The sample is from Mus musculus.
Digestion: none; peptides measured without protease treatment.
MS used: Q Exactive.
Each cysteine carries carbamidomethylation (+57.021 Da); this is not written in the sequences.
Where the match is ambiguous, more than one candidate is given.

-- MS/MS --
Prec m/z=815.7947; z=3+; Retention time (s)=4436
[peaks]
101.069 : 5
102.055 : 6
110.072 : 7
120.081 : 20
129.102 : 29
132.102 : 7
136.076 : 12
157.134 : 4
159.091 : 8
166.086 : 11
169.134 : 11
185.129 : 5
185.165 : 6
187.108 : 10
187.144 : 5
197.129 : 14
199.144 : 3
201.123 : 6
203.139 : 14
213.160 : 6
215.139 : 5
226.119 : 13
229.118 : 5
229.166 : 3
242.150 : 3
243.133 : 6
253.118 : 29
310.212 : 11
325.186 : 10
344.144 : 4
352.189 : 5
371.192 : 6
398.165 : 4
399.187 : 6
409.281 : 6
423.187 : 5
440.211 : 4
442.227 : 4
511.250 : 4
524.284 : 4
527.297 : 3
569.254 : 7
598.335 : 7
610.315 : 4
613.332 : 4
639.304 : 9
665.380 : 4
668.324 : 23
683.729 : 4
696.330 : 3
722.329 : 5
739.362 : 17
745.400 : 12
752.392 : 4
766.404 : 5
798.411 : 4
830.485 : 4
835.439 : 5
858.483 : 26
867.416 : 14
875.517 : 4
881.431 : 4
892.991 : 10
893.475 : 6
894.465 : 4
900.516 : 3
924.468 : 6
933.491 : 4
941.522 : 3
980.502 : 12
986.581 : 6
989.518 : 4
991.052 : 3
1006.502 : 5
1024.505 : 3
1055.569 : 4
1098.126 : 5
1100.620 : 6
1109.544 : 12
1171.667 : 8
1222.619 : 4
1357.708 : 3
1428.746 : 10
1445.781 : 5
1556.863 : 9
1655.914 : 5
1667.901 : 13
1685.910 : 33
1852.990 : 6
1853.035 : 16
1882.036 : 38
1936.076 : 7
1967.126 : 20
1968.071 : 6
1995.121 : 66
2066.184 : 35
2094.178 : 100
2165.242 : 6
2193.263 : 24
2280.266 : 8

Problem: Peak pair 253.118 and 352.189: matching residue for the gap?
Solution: The difference is 99.071, which corresponds to valine (V), residue mass 99.068.

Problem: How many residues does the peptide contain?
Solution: It has 22 residues.

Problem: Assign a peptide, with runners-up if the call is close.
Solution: (ac)-AGRISAFLKNAWAKEPVLVVSF (prob. 99%)

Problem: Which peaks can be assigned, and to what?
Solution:
E immonium 102.055
F immonium 120.081
W immonium 159.091
y1 166.086
int. PV-CO 169.134
int. VL-CO 185.165
int. VS 187.108
int. PV 197.129
int. VV 199.144
int. IS 201.123
int. VL 213.160
y2 253.118
int. PVL 310.212
y3 352.189
int. PVLV 409.281
b5 527.297
b6 598.335
b7 745.400
a8 830.485
b8 858.483
b17++ 941.522
b9 986.581
b10 1100.620
b11 1171.667
b14 1556.863
b15-H2O 1667.901
b15 1685.910
b17 1882.036
a18 1967.126
b18 1995.121
a19 2066.184
b19 2094.178
b20 2193.263
b21 2280.266

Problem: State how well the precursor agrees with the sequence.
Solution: The deviation from the calculated m/z of 815.7933 is +1.7 ppm.